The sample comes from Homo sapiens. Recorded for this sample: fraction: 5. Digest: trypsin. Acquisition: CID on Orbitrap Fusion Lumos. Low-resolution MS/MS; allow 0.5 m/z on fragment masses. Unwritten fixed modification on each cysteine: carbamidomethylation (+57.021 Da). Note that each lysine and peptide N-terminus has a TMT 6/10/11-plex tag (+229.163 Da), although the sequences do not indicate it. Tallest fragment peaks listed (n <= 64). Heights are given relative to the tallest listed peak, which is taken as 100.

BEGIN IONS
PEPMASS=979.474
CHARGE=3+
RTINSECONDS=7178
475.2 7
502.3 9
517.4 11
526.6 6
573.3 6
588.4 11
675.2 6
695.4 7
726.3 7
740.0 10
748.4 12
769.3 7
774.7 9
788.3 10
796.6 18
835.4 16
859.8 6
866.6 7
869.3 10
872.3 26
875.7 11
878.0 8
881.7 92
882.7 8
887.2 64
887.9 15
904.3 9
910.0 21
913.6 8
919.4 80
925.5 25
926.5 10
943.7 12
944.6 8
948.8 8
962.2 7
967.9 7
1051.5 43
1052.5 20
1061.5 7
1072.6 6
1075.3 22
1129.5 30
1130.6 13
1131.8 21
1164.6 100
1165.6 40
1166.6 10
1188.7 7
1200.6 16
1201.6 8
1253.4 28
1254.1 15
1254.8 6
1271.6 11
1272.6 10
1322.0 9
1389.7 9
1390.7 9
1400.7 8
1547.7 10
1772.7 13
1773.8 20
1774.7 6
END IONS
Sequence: SGTICSSELPGAFEAAGFHLNEHLY (confidence 99%)
Elemental formula: C128[13C]4H195N32[15N]O41S
Calculated mass: 2935.4013 Da
Matched intensity: 73%
Bonds covered: 19 of 24
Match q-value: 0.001
Protein: Calpain small subunit 1 (CAPNS1, P04632)
Protein positions: 186-210
Organism: Homo sapiens
Observed mass: 2935.400 Da
Termini: one end was not made by the enzyme
Fragment matches:
- b3, 475.2
- b4, 588.4
- y5, 675.2
- b12++, 695.4
- b5, 748.4
- y13++, 774.7
- y6, 788.3
- b6, 835.4
- b15++, 869.3
- y16-H2O++, 878.0
- b23+++, 881.7
- y16++, 887.2
- b24+++, 919.4
- y7, 925.5
- y7 13C, 926.5
- y17++, 943.7
- b8 or y19++, 1051.5
- y8, 1072.6
- b19++, 1075.3
- y9, 1129.5
- y9 13C, 1130.6
- b20++, 1131.8
- b9, 1164.6
- b9 13C, 1165.6
- b21++, 1188.7
- y10, 1200.6
- y10 13C, 1201.6
- b22++, 1253.4
- y11, 1271.6
- y11 13C, 1272.6
- b23++, 1322.0
- b12, 1389.7
- b12 13C, 1390.7
- y12, 1400.7
- y13, 1547.7
- y16, 1772.7